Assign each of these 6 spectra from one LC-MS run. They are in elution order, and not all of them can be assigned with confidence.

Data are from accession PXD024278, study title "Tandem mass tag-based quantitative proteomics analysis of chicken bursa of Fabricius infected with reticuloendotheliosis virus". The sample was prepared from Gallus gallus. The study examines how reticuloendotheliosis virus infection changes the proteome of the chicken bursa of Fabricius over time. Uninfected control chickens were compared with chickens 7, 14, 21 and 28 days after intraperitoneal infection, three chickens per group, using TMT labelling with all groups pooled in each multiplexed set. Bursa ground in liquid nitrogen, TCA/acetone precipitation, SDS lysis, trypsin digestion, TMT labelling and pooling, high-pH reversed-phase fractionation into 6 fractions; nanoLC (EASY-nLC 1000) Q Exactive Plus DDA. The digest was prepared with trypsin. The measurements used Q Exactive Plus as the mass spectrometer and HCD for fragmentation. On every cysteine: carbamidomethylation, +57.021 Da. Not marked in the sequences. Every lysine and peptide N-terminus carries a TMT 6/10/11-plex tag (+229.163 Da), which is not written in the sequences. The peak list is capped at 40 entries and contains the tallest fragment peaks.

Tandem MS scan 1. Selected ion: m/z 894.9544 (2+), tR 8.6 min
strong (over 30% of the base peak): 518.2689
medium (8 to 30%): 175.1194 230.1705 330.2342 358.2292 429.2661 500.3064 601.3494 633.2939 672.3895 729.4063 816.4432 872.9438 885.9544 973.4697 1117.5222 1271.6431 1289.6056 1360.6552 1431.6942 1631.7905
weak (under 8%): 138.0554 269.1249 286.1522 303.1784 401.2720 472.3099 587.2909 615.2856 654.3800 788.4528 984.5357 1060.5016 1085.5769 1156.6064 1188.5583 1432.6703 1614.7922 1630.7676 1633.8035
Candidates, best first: unidentified

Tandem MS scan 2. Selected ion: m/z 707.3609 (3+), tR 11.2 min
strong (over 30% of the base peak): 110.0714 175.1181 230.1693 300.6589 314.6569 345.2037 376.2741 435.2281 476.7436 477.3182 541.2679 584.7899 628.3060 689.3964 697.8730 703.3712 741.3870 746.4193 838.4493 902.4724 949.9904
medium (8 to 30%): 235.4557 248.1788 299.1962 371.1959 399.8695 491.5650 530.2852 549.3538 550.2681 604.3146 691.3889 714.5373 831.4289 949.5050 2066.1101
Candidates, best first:
* TCHLQTETSSGPDTK, probability 98%
Precursor mass error: -0.6 ppm; Bond coverage: 8 of 14; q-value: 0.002; Protein: Partner and localizer of BRCA2 (PALB2, F1NAU2)
Annotation: 110.0714 is immonium H; 230.1693 is tag ion; 314.6569 is b3^2; 345.2037 is y4^2; 371.1959 is b4^2; 376.2741 is y1; 435.2281 is b5^2; 476.7436 is b6-18^2; 477.3182 is y2; 541.2679 is b7-18^2; 550.2681 is b7^2; 628.3060 is b3; 689.3964 is y4; 741.3870 is b4; 746.4193 is y5; 902.4724 is y7-18

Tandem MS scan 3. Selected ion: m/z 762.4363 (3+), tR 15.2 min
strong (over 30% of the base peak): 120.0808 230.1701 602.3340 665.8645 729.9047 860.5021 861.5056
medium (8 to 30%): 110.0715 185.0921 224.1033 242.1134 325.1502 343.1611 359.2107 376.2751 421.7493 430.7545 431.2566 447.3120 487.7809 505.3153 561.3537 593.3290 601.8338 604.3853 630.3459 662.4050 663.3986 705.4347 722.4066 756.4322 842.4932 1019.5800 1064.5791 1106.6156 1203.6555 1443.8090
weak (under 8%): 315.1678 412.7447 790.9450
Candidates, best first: no peptide assigned

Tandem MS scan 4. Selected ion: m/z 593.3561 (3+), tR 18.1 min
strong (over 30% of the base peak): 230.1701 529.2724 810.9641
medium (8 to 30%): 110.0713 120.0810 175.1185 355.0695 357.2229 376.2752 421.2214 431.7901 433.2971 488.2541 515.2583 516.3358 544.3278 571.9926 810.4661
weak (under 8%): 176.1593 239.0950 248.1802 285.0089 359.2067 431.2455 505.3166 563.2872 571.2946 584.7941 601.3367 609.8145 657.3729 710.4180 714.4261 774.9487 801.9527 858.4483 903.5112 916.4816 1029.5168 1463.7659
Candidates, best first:
* EELLSDKEK, probability 95%
Precursor mass error: +1.3 ppm; Bond coverage: 7 of 8; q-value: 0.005; Protein: Family with sequence similarity 171 member A1 (FAM171A1, A0A8V0X7C9)
Annotation: 230.1701 is tag ion; 359.2067 is b1; 376.2752 is y1; 431.7901 is y3^2; 488.2541 is b2; 505.3166 is y2; 601.3367 is b3; 710.4180 is y8^2; 714.4261 is b4; 916.4816 is b6

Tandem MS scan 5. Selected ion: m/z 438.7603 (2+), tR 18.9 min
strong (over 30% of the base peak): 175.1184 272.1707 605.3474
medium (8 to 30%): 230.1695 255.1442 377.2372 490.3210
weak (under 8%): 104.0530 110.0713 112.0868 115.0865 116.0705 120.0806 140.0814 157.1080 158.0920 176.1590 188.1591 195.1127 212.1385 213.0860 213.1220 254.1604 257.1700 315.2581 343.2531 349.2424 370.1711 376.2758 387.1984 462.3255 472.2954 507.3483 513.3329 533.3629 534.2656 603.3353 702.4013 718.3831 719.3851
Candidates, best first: unknown

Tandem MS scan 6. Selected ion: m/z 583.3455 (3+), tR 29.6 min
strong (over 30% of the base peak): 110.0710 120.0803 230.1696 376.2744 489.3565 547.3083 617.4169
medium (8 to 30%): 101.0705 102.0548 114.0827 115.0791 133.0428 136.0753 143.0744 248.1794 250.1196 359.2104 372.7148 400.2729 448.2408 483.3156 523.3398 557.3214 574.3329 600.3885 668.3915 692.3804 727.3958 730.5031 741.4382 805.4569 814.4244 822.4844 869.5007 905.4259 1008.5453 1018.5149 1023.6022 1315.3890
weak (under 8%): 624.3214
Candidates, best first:
* M(+15.99)AVPTCLLQLK, probability 99%
Precursor mass error: +0.3 ppm; Bond coverage: 7 of 10; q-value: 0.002; Protein: COMM domain containing 9 (COMMD9, A0A8V1A988)
Annotation: 101.0705 is immonium Q; 133.0428 is immonium C(cam); 230.1696 is tag ion; 376.2744 is y1; 448.2408 is b2; 489.3565 is y2; 547.3083 is b3; 600.3885 is y3-17; 617.4169 is y3; 727.3958 is b5-18; 730.5031 is y4; 905.4259 is b6; 1018.5149 is b7